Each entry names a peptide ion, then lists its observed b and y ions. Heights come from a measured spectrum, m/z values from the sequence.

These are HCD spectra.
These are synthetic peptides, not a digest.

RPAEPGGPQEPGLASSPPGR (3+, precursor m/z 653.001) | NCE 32
175.1190 [0.046] "y1"
213.6266 [0.065] "y4++"
254.1611 [0.021] "b2"
325.1983 [0.053] "b3"
329.1932 [0.064] "y3"
333.1719 [0.034] "b7++"
381.6983 [0.062] "b8++"
426.2459 [0.458] "y4"
445.7276 [0.154] "b9++"
454.2408 [0.384] "b4"
469.7563 [0.488] "y10++"
510.2489 [0.301] "b10++"
513.2780 [0.270] "y5"
551.2936 [0.026] "b5"
558.7753 [0.039] "b11++"
587.2860 [0.115] "b12++"
600.3100 [0.625] "y6"
608.3151 [0.157] "b6"
643.8280 [0.147] "b13++"
665.3365 [0.629] "b7"
671.3471 [0.731] "y7"
679.3466 [0.048] "b14++"
722.8626 [0.019] "b15++"
752.3812 [0.025] "y16++"
762.3893 [0.022] "b8"
784.4312 [0.155] "y8"
841.4526 [0.230] "y9"
890.4479 [0.217] "b9"
938.5054 [1.000] "y10"
1019.4905 [0.791] "b10"
1067.5480 [0.084] "y11"
1173.5647 [0.087] "b12"
1195.6066 [0.021] "y12"

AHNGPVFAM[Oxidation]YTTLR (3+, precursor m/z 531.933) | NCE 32
175.1190 [0.169] "y1"
209.1033 [0.291] "b2"
239.1139 [0.040] "b5++"
288.2030 [0.062] "y2"
288.6481 [0.019] "b6++"
323.1462 [0.075] "b3"
327.1845 [0.014] "y5++"
362.1823 [0.067] "b7++"
380.1677 [0.149] "b4"
389.2507 [0.237] "y3"
397.7008 [0.094] "b8++"
400.7022 [0.076] "y6++"
436.2207 [0.038] "y7++"
471.2185 [0.032] "b9++"
477.2205 [0.051] "b5"
490.2984 [0.602] "y4"
509.7549 [0.017] "y8++"
576.2889 [0.596] "b6"
607.8156 [0.010] "y10++"
653.3617 [1.000] "y5"
723.3573 [0.341] "b7"
794.3944 [0.246] "b8"
800.3971 [0.307] "y6"
871.4342 [0.176] "y7"
941.4298 [0.065] "b9"
1018.5026 [0.051] "y8"

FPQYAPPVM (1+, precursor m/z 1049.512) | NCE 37
150.0583 [0.033] "y1"
245.1284 [0.111] "b2"
249.1267 [0.123] "y2"
346.1795 [0.418] "y3"
373.1870 [0.154] "b3"
443.2323 [1.000] "y4"
536.2504 [0.102] "b4"